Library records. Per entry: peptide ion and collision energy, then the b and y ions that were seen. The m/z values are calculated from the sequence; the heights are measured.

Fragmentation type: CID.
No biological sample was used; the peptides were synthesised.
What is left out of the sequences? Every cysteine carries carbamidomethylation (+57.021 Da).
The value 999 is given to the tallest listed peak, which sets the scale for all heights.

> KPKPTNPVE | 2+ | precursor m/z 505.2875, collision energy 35
1. 881.473,"60" "y8+"
2. 862.515,"20" "b8+"
3. 784.420,"60" "y7+"
4. 666.393,"140" "b6+"
5. 656.325,"40" "y6+"
6. 458.225,"20" "y4+"
7. 441.240,"70" "y8++"
8. 431.761,"999" "b8++"
9. 382.227,"200" "b7++"
10. 354.250,"40" "b3+"
11. 344.182,"100" "y3+"
12. 226.155,"80" "b2+"

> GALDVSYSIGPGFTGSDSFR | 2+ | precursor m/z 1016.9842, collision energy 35
1. 1624.749,"20" "b17+"
2. 1577.723,"130" "y15+"
3. 1490.691,"70" "y14+"
4. 1422.690,"10" "b15+"
5. 1365.668,"40" "b14+"
6. 1327.628,"270" "y13+"
7. 1264.621,"60" "b13+"
8. 1240.596,"160" "y12+"
9. 1127.512,"999" "y11+"
10. 1070.490,"519" "y10+"
11. 988.473,"10" "y19++"
12. 973.437,"30" "y9+"
13. 963.478,"110" "b10+"
14. 952.955,"30" "y18++"
15. 916.416,"40" "y8+"
16. 906.457,"100" "b9+"
17. 896.413,"30" "y17++"
18. 838.899,"20" "y16++"
19. 793.373,"40" "b8+"
20. 789.365,"30" "y15++"
21. 769.348,"110" "y7+"
22. 745.849,"20" "y14++"
23. 706.341,"30" "b7+"
24. 668.300,"70" "y6+"
25. 611.278,"20" "y5+"
26. 543.277,"20" "b6+"
27. 524.246,"10" "y4+"
28. 456.245,"30" "b5+"
29. 409.219,"20" "y3+"
30. 357.177,"20" "b4+"

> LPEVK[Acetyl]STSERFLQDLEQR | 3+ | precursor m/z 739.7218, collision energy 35
1. 1052.537,"375" "y17++"
2. 1004.011,"999" "y16++"
3. 957.994,"62" "b16++"
4. 939.489,"874" "y15++"
5. 901.474,"62" "y7+"
6. 893.473,"62" "b15++"
7. 889.955,"937" "y14++"
8. 836.931,"250" "b14++"
9. 804.902,"937" "y13++"
10. 788.390,"156" "y6+"
11. 779.417,"94" "b13++"
12. 761.386,"219" "y12++"
13. 715.388,"62" "b12++"
14. 710.863,"94" "y11++"
15. 696.393,"187" "b6+"
16. 667.347,"62" "y10++"
17. 660.331,"125" "y5+"
18. 658.846,"94" "b11++"
19. 609.361,"125" "b5+"
20. 602.825,"94" "y9++"
21. 545.304,"250" "y4+"
22. 439.255,"62" "b4+"
23. 340.187,"94" "b3+"
24. 303.178,"94" "y2+"

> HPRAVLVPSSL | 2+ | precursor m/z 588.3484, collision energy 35
1. 1038.631,"50" "y10+"
2. 957.563,"10" "b9+"
3. 941.578,"30" "y9+"
4. 773.478,"999" "b7+"
5. 674.410,"80" "b6+"
6. 561.326,"30" "b5+"
7. 522.801,"120" "b10++"
8. 519.819,"40" "y10++"
9. 502.287,"60" "y5+"
10. 479.285,"50" "b9++"
11. 435.769,"50" "b8++"
12. 403.219,"579" "y4+"
13. 387.243,"40" "b7++"
14. 306.166,"20" "y3+"
15. 235.119,"20" "b2+"
16. 219.134,"30" "y2+"

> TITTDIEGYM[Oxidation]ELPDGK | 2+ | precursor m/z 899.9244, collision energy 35
1. 1652.736,"10" "b15+"
2. 1595.714,"30" "b14+"
3. 1584.710,"50" "y14+"
4. 1483.662,"40" "y13+"
5. 1480.688,"10" "b13+"
6. 1383.635,"779" "b12+"
7. 1382.614,"60" "y12+"
8. 1270.551,"110" "b11+"
9. 1267.588,"90" "y11+"
10. 1154.503,"330" "y10+"
11. 1141.508,"40" "b10+"
12. 1025.461,"410" "y9+"
13. 994.473,"40" "b9+"
14. 968.439,"80" "y8+"
15. 831.409,"30" "b8+"
16. 805.376,"130" "y7+"
17. 792.859,"270" "y14++"
18. 774.388,"100" "b7+"
19. 742.335,"20" "y13++"
20. 658.341,"80" "y6+"
21. 645.345,"60" "b6+"
22. 634.297,"10" "y11++"
23. 532.261,"50" "b5+"
24. 529.298,"110" "y5+"
25. 417.234,"140" "b4+"
26. 416.214,"999" "y4+"
27. 319.161,"20" "y3+"

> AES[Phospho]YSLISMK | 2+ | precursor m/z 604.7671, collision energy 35
1. 1062.421,"10" "b9+"
2. 1008.447,"509" "y8+"
3. 931.381,"40" "b8+"
4. 844.349,"110" "b7+"
5. 841.449,"300" "y7+"
6. 731.265,"40" "b6+"
7. 678.385,"609" "y6+"
8. 618.181,"40" "b5+"
9. 591.353,"160" "y5+"
10. 569.249,"120" "y9++"
11. 531.149,"40" "b4+"
12. 504.727,"50" "y8++"
13. 478.269,"300" "y4+"
14. 421.228,"20" "y7++"
15. 368.085,"120" "b3+"
16. 365.185,"999" "y3+"
17. 278.153,"60" "y2+"
18. 201.087,"200" "b2+"